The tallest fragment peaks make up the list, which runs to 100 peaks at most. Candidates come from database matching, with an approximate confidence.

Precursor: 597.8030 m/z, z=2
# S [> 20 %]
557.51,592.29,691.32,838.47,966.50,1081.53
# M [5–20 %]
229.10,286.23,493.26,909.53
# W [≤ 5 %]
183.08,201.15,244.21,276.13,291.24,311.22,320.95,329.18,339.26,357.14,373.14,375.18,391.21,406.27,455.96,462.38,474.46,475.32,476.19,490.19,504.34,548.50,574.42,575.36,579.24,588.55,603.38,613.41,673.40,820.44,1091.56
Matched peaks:
a2	201.15
b2	229.10
b3	286.23
y3	291.24
a4	329.18
b4	357.14
y4	406.27
y5	493.26
y6	592.29
b6	603.38
y7	691.32
y8	838.47
y9	909.53
y10	966.50
y11	1081.53
Interpretation: LDGAFVVSDSGK
Certainty: secure, 99%
Chemical formula: C52H83N13O19 | Theoretical neutral mass: 1193.5928 Da | Precursor error: -1.1 ppm | Backbone bonds with an ion: 9 of 11 | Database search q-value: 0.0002

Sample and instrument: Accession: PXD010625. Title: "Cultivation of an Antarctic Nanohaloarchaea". Sample details: run type: fraction series; organism: Candidatus Nanohaloarchaeum antarcticus with Halorubrum lacusprofundi (enrichment co-culture); material: cells (whole cell protein extract); extract: SDS-PAGE gel slice, in-gel trypsin digest; fraction: gel slice below 52 kDa. Protease used: trypsin. The measurements were made on Orbitrap Fusion Lumos. Low-resolution MS/MS; allow 0.5 m/z on fragment masses.